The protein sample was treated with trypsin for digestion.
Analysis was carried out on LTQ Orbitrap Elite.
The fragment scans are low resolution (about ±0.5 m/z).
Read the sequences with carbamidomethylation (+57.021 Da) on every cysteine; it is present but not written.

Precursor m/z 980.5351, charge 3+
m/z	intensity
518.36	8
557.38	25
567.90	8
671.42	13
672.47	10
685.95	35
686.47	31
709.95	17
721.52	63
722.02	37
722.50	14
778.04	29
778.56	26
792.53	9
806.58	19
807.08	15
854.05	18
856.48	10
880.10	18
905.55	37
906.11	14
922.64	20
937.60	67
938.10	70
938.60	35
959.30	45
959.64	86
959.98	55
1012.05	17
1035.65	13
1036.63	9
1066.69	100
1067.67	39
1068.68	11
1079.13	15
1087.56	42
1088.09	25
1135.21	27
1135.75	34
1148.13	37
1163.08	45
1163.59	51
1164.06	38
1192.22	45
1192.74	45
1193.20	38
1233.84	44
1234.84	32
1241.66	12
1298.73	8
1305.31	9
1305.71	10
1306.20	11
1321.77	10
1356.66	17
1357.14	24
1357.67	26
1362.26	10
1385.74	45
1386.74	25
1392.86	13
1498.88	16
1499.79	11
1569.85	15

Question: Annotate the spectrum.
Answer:
557.38  y5
671.42  y6 +N
1066.69  y10
1385.74  y13 +GM(ox)D
1498.88  y14 +I
1569.85  y15 +A
854.05  y16^2+ +H
922.64  b8
1035.65  b9 +I
518.36  b9^2+
567.90  b10^2+ +V
1233.84  b11 +V
685.95  b12^2+ +H
721.52  b13^2+ +A
778.04  b14^2+ +I
806.58  b15^2+ +G
880.10  b16^2+ +M(ox)
937.60  b17^2+ +D
1135.21  b21^2+
1192.22  b22^2+ +N
1305.31  b24^2+ +PE
1036.63  b9 M+1
1067.67  y10 M+1
1234.84  b11 M+1
1386.74  y13 M+1
1499.79  y14 M+1

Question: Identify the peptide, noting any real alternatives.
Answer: RPIVIPMDIVVHAIGM(ox)DPNALNPEIAK
Confidence: near certain, 99%

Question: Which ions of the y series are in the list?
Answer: y5, y6, y10, y13, y14, y15 and y16.

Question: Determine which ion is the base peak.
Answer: The ion observed at m/z 1066.69 is y10. It represents the last 10 residues (PNALNPEIAK), charge 1+.